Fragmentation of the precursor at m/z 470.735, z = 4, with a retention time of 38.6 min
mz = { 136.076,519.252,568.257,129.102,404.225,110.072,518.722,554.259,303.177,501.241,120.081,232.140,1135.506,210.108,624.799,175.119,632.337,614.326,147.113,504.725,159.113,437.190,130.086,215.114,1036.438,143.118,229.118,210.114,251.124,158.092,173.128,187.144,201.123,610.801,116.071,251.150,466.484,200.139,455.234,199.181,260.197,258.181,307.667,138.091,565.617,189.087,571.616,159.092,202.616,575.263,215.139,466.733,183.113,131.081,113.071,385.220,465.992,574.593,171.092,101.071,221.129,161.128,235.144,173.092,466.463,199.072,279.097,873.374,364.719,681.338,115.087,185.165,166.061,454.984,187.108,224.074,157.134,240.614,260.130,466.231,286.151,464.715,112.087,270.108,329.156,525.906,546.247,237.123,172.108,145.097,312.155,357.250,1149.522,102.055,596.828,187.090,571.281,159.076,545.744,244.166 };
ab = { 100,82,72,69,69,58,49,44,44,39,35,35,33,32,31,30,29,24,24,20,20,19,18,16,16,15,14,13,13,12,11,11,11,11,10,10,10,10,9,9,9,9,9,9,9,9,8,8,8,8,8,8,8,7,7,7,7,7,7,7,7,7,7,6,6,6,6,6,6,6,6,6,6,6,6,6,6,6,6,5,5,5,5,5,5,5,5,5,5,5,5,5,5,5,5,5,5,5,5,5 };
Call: AKEEHYDYVILDTAGR
Posterior probability: 99%
Modified residues: none
Calculated monoisotopic mass: 1878.9112 Da
Matched intensity: 58%
Backbone bonds with an ion: 10 of 15
Protein: Signal recognition particle protein (ffh, P37105)
Location: 180-195
Protein's organism: Bacillus subtilis
Residues whose order the peaks leave open: A1-K2, E3-D7
Peak assignments: Imm-E = 102.055; Imm-H = 110.072; Imm-R-NH3 = 112.087; Imm-Y = 136.076; int. TA-CO = 145.097; y1-NH3 = 158.092; int. TA = 173.092; y1 = 175.119; b2-NH3 = 183.113; b2 = 200.139; int. LD-CO = 201.123; y4++ = 202.616; y2-NH3 = 215.114; int. LD = 229.118; y2 = 232.140; y5-H2O++ = 251.124; y5++ = 260.130; int. YD = 279.097; y3-NH3 = 286.151; y3 = 303.177; y6-H2O++ = 307.667; b3-NH3 = 312.155; y4 = 404.225; b7++ = 437.190; precursor-H2O++++ = 466.231; precursor-H2O++++ iso1 = 466.484; precursor-H2O++++ iso2 = 466.733; y5-H2O = 501.241; b8++ = 518.722; y5 = 519.252; b9++ = 568.257; y6-H2O = 614.326; b10++ = 624.799; y6 = 632.337; b11++ = 681.338; b7 = 873.374; b8 = 1036.438; b9 = 1135.506

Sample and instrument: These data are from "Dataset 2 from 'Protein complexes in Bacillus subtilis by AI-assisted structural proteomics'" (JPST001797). Species of origin: Bacillus subtilis subsp. subtilis str. 168. The sample: strain: 168; material: cell debris (insoluble fraction); treatment: in-cell crosslinking with DSSO; fraction: SCX 14. Protein cleavage by trypsin. Mass spectrometer used: Q Exactive HF.